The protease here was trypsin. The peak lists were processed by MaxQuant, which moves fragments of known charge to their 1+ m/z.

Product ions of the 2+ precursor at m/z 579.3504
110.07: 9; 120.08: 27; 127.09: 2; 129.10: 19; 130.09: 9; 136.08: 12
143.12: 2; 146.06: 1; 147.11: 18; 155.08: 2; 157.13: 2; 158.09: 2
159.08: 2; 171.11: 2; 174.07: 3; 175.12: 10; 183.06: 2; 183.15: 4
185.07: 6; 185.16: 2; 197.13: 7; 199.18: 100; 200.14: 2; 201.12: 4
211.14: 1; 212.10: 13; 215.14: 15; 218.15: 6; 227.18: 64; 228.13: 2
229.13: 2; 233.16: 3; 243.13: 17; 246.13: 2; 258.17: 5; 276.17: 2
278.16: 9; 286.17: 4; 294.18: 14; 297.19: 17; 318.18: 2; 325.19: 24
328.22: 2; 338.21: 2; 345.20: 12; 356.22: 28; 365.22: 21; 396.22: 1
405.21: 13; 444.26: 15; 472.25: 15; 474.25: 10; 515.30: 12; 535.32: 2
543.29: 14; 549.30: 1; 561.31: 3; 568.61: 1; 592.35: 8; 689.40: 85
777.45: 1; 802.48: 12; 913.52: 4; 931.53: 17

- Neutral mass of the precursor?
  1156.686 Da; that is (m/z − 1.00728) times 2.

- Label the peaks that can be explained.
  y1 +K 147.11
y2 +A 218.15
y3 +F 365.22
y5 +GL 535.32
y6 +G 592.35
y7 +P 689.40
y7^2 345.20
y8 +L 802.48
y9 +E 931.53
b2 +LL 227.18
b3 +E 356.22
y1-H2O 129.10
y1-NH3 130.09
y2-H2O 200.14
y2-NH3 201.12
y9-H2O 913.52
b3-H2O 338.21
a2 199.18
a3 328.22
internal-PG-CO 127.09
internal-GL-CO 143.12
internal-PG 155.08
internal-GL 171.11
internal-LP-CO 183.15
internal-LP 211.14
internal-PGG 212.10
internal-LE-CO 215.14
internal-GGL 228.13
internal-LE 243.13
internal-GLF 318.18
internal-LPGG 325.19
internal-PGGLF 472.25
internal-PGGLFA 543.29
imm. F 120.08

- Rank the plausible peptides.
  LLELPGGLFAK, probability 99%

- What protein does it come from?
  Protein toll (LOC118270139, A0A9R0F7I1, Spodoptera frugiperda), residues 343 to 353 (other genes whose proteins hold it: 1).

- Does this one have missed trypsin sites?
  Zero missed sites.

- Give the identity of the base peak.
  m/z 199.18 = a2; the first 2 residues (LL), charge 1+, minus CO.